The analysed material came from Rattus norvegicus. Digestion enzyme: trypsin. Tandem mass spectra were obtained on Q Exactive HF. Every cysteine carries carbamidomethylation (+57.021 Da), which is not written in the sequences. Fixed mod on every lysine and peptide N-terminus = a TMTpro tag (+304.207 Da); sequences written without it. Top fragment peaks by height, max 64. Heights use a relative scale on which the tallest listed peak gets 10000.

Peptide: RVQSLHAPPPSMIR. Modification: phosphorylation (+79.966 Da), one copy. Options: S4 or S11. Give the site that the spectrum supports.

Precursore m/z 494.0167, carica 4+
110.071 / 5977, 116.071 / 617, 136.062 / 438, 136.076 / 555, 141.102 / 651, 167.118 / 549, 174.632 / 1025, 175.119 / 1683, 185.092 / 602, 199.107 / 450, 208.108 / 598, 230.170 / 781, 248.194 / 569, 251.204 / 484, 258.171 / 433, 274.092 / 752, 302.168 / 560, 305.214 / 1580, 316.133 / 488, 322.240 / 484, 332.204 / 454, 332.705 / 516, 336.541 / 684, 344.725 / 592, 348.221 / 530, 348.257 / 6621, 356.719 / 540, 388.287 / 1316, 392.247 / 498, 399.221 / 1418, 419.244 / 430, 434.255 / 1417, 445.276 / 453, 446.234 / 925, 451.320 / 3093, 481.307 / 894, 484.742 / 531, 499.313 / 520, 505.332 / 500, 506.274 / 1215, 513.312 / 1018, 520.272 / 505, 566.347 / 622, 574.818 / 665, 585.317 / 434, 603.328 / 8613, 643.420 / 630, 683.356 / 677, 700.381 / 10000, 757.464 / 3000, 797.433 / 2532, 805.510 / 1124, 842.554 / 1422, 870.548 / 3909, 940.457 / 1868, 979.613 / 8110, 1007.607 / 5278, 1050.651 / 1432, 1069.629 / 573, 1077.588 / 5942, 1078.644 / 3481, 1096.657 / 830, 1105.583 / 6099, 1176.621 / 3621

With the modification at S4, the peptide reads RVQS[Phospho]LHAPPPSMIR. The fragment evidence, y5 at 603.328, y6 at 700.381 and b6 at 1105.583, agrees with S4 but not with S11.

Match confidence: 99%
Peaks accounted for:
110.071	imm H
175.119	y1
185.092	PS internal
302.168	y5++
305.214	tag ion
316.133	PSM internal
344.725	b3++
399.221	y7++
419.244	y3
506.274	y4
585.317	y5-H2O
603.328	y5
683.356	y6-NH3
700.381	y6
757.464	b4-H3PO4
797.433	y7
870.548	b5-H3PO4
1007.607	b6-H3PO4
1077.588	a6
1078.644	b7-H3PO4
1105.583	b6
1176.621	b7